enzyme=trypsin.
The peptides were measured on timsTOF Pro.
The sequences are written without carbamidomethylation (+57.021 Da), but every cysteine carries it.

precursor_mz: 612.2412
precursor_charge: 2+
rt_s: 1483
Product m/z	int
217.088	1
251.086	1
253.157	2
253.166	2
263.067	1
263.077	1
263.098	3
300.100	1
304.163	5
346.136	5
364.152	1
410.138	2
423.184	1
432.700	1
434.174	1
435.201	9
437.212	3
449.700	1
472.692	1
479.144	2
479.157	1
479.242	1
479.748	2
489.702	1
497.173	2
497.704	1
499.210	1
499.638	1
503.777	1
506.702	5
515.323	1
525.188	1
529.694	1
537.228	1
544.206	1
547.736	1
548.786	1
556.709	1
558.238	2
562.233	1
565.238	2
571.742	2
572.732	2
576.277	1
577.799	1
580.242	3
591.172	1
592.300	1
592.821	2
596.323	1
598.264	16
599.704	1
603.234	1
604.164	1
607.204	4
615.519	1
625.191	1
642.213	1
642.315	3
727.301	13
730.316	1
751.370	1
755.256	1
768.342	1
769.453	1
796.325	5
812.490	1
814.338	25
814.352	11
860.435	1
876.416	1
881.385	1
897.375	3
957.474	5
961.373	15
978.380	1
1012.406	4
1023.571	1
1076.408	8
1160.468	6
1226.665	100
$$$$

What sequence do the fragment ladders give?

Converting the precursor at m/z 612.2412 (2+) to neutral mass gives 1222.468 Da.

Beginning at water plus a proton (19.018), read the y ions from the C-terminus:
y2 304.163: +285.145 = possibly E + R, or V + W (order not shown)
y3 435.201: +131.038 = M
y4 598.264: +163.063 = Y
y5 727.301: +129.037 = E
y6 814.338: +87.037 = S
y7 961.373: +147.035 = M(+15.99)
y8 1076.408: +115.035 = D
Final y -> MH+: 147.07 = F

From a start of one proton (1.007), the b ions read from the N-terminal end:
b2 263.098: +262.091 = possibly D + F, or M + M (order not shown)
b3 410.138: +147.040 = M(+15.99)
b4 497.173: +87.035 = S

Together the steps give FDM[Oxidation]SEYM[285.145], with each open stretch written as its mass.

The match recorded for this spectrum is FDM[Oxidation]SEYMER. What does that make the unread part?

ER weighs 285.144, for the gap of 285.145.
Calculated mass 1222.463 Da; observed 1222.468 Da.

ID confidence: secure
Fragment ions: 304.163: y2 +ER | 435.201: y3 +M | 598.264: y4 +Y | 727.301: y5 +E | 364.152: y5²⁺ | 814.338: y6 +S | 961.373: y7 +M[Oxidation] | 1076.408: y8 +D | 263.098: b2 +FD | 410.138: b3 +M[Oxidation] | 497.173: b4 +S | 796.325: y6-H2O | 897.375: y7-CH4SO | 1012.406: y8-CH4SO | 529.694: y8-H2O²⁺ | 346.136: b3-CH4SO | 479.157: b4-H2O | 580.242: prec-CH4SO²⁺ | 603.234: prec-H2O²⁺ | 479.144: int DM[Oxidation]SE